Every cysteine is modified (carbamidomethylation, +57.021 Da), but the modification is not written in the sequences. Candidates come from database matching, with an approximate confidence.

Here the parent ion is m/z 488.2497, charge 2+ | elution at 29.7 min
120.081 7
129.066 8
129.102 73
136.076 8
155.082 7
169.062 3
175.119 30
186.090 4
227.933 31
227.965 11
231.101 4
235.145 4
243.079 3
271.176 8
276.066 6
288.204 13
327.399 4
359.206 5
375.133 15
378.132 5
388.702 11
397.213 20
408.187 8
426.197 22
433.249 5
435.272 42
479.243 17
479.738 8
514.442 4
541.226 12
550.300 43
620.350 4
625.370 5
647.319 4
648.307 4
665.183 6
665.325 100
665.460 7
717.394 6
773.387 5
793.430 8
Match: [Gln->pyro-Glu]-QAKDDFLR
Estimated confidence: firm, 99%
Also possible: nothing close
Mods: cyclisation to pyroglutamate on the N-terminus
Mass error: +2.8 ppm
Matched intensity: 61%
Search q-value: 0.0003
Neutral mass: 974.485 Da
Stretches of unproven order: Q1-A2
Peaks accounted for:
m/z 665.325: y5
m/z 550.300: y4
m/z 435.272: y3
m/z 175.119: y1
m/z 426.197: b4
m/z 397.213: y6++
m/z 479.243: precursor-H2O++
m/z 288.204: y2
m/z 541.226: b5
m/z 388.702: y6-NH3++
m/z 408.187: b4-H2O
m/z 271.176: y2-NH3
m/z 479.738: precursor-NH3++
m/z 120.081: Imm-F
m/z 155.082: a2
m/z 378.132: DDF internal
m/z 647.319: y5-H2O

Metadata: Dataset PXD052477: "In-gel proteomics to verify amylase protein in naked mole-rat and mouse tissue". The study's record names Mus musculus and Heterocephalus glaber. Sample details: extract: in-gel tryptic digest. Proteins were proteolysed with trypsin. Note that the data were acquired on Orbitrap Exploris 480 with HCD fragmentation.